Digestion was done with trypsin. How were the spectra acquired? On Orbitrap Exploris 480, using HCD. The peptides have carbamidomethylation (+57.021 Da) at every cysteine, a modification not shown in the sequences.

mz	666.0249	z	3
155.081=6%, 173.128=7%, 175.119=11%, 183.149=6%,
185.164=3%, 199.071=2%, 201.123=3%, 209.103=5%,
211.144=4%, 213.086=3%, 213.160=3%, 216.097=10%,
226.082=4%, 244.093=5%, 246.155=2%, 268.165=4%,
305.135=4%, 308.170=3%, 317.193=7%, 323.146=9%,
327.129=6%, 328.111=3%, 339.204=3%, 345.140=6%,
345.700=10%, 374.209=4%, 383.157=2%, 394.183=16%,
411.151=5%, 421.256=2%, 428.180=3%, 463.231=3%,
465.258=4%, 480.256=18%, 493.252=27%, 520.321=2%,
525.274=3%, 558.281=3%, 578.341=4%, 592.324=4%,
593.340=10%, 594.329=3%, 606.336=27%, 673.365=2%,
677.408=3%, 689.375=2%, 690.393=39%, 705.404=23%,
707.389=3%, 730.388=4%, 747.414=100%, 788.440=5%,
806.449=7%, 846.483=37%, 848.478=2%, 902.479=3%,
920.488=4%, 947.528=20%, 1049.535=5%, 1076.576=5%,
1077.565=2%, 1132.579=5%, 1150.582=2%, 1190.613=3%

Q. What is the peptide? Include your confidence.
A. GQHAVIVTNETVGPLYAAR (0.99)

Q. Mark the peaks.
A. 155.081 -> internal GP; 173.128 -> internal VT-CO; 175.119 -> y1+; 183.149 -> internal PL-CO; 185.164 -> internal VI-CO; 201.123 -> internal VT; 209.103 -> internal HA; 211.144 -> internal PL; 213.160 -> internal VI; 216.097 -> internal TN; 226.082 -> internal NE-H2O; 244.093 -> internal NE; 246.155 -> y2+; 268.165 -> internal GPL; 305.135 -> b3-H2O+; 308.170 -> internal HAV; 317.193 -> y3+; 323.146 -> b3+; 327.129 -> internal TNE-H2O; 345.140 -> internal TNE; 345.700 -> y6++; 374.209 -> y7++; 394.183 -> b4+; 421.256 -> internal HAVI; 463.231 -> y4-NH3+; 465.258 -> y9-H2O++; 480.256 -> y4+; 493.252 -> b5+; 525.274 -> b10++; 578.341 -> a6+; 593.340 -> y5+; 606.336 -> b6+; 673.365 -> y6-NH3+; 677.408 -> a7+; 690.393 -> y6+; 705.404 -> b7+; 730.388 -> y7-NH3+; 747.414 -> y7+; 788.440 -> b8-H2O+; 806.449 -> b8+; 846.483 -> y8+; 902.479 -> b9-H2O+; 920.488 -> b9+; 947.528 -> y9+; 1049.535 -> b10+; 1076.576 -> y10+; 1132.579 -> b11-H2O+; 1150.582 -> b11+; 1190.613 -> y11+

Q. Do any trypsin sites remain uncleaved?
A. Count: 0.